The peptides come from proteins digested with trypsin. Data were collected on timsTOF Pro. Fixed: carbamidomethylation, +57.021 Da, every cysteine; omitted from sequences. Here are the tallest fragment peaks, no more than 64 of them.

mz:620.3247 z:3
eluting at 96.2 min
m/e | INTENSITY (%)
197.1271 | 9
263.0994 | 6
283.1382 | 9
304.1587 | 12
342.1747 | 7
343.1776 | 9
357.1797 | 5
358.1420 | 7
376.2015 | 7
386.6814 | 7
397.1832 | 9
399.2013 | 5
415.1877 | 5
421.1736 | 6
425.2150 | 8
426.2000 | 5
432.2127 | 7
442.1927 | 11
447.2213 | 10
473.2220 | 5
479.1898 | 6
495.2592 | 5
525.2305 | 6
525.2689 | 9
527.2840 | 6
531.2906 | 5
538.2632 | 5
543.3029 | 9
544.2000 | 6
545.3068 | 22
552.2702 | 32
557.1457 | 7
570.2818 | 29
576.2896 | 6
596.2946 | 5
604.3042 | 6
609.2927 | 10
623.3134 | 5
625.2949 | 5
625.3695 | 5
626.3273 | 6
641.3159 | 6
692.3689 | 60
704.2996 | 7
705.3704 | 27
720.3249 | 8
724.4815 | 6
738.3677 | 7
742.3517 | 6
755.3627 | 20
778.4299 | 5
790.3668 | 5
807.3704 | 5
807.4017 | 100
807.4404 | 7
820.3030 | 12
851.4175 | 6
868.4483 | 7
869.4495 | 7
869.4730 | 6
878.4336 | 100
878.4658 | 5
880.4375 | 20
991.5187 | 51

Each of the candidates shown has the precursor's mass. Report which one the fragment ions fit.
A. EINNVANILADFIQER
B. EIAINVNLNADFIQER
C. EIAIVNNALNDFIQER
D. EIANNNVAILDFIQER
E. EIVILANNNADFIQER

A = EINNVANILADFIQER. How many b and y ions does each candidate match? 12 for A, 6 for B, 5 for C, 6 for D and 6 for E.

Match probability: 0.99
Peak annotations: 263.0994 -> int. DF; 304.1587 -> y2+; 342.1747 -> int. INN; 357.1797 -> b3+; 415.1877 -> y3-NH3+; 432.2127 -> y3+; 447.2213 -> int. LADF; 527.2840 -> y4-H2O+; 545.3068 -> y4+; 552.2702 -> b5-H2O+; 570.2818 -> b5+; 623.3134 -> b6-H2O+; 641.3159 -> b6+; 692.3689 -> y5+; 755.3627 -> b7+; 790.3668 -> y6-NH3+; 807.4017 -> y6+; 851.4175 -> b8-NH3+; 868.4483 -> b8+; 869.4495 -> b8+ M+1; 878.4336 -> y7+; 991.5187 -> y8+